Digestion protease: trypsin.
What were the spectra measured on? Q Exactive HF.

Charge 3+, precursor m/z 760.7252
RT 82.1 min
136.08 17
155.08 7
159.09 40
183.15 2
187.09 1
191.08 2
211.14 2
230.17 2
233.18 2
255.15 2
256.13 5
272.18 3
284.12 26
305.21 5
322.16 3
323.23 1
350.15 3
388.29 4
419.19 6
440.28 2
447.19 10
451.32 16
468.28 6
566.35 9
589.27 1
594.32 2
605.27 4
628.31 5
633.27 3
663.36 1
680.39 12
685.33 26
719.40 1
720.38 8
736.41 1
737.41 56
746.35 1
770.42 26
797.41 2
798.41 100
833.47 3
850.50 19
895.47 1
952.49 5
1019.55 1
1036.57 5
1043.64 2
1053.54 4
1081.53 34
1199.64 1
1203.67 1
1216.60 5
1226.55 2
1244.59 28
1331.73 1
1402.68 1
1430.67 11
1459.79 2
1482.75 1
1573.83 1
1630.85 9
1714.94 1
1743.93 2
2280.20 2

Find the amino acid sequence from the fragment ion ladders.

Taking the precursor at m/z 760.7252 with its charge of 3+, we get a neutral mass of 2279.154 Da.

y series | from C-terminus | start H2O + H+ (19.018):
y1 451.32: +432.30 = K(+304.21)
y2 566.35: +115.03 = D
y3 680.39: +114.04 = N
y4 737.41: +57.02 = G
y5 850.50: +113.09 = L/I
y6 1036.57: +186.07 = W
y7 1199.64: +163.07 = Y
y? 1482.75: +283.11 = an unread stretch
Going from the last y ion to the whole peptide (MH+): 797.41 = an unread stretch

Stepping through the b ions from the N-terminus, beginning from a proton (1.007):
b1 468.28: +467.27 = Y with the terminal +304.21
b2 628.31: +160.03 = C(+57.02)
b3 685.33: +57.02 = G
b4 798.41: +113.08 = L/I
b5 895.47: +97.06 = P
b6 952.49: +57.02 = G
b7 1081.53: +129.04 = E
b8 1244.59: +163.06 = Y
b9 1430.67: +186.08 = W

The spectrum matches (+304.21)-YC(+57.02)GLPGEYWLGNDK(+304.21), whose calculated mass is 2279.154 Da. The masses do not tell L from I, so that choice is not read from the ladders.

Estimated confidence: 0.99
Ion assignments: {"imm(Y)": 136.08, "internal PG": 155.08, "imm(W)": 159.09, "internal LP-CO": 183.15, "internal LP": 211.14, "internal PGE": 284.12, "tag ion": 305.21, "internal YW-CO": 322.16, "internal YW": 350.15, "a1": 440.28, "internal PGEY": 447.19, "y1": 451.32, "b1": 468.28, "y2": 566.35, "b2": 628.31, "internal PGEYW": 633.27, "y3-NH3": 663.36, "y3": 680.39, "b3": 685.33, "y4-H2O": 719.40, "y4-NH3": 720.38, "y4": 737.41, "internal PGEYWL": 746.35, "a4": 770.42, "b4": 798.41, "y5-NH3": 833.47, "y5": 850.50, "b5": 895.47, "b6": 952.49, "y6-NH3": 1019.55, "y6": 1036.57, "a7": 1053.54, "b7": 1081.53, "y7": 1199.64, "a8": 1216.60, "b8": 1244.59, "a9": 1402.68, "b9": 1430.67, "y10": 1482.75}